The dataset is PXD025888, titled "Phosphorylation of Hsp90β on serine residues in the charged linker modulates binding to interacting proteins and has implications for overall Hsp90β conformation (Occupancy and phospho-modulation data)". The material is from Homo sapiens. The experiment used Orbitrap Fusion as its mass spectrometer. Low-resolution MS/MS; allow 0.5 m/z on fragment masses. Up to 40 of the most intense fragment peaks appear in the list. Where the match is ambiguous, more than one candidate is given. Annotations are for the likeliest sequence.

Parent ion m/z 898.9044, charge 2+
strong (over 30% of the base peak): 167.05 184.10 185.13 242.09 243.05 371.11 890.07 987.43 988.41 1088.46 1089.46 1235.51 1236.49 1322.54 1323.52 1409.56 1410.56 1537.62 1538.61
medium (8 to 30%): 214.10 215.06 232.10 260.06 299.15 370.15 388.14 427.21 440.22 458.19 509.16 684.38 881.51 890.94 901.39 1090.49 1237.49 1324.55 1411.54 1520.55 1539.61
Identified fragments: 185.13 = y1 | 427.21 = y3 | 684.38 = y5 | 987.43 = y8 | 1088.46 = y9 | 1235.51 = y10 | 1322.54 = y11 | 1409.56 = y12 | 1537.62 = y13 | 260.06 = b2 | 388.14 = b3 | 167.05 = y1-H2O | 1520.55 = y13-NH3 | 242.09 = b2-H2O | 370.15 = b3-H2O | 371.11 = b3-NH3 | 458.19 = b4-NH3 | 232.10 = a2 | 890.07 = parent-H2O++ | 988.41 = y8 isotope | 1089.46 = y9 isotope | 1236.49 = y10 isotope | 1323.52 = y11 isotope | 1410.56 = y12 isotope | 1538.61 = y13 isotope
Likeliest peptide: QMQSSFTSSEQELER(+10) - very high
Modified residues: a heavy SILAC label on R15 | Elemental formula: C66[13C]6H115N17[15N]4O30S | Theoretical neutral mass: 1795.7922 Da | Error: +1.1 ppm | Protein's organism: Homo sapiens | Residues the ladder does not order: Q1-M2, S8-E10, Q11-E12, L13-E14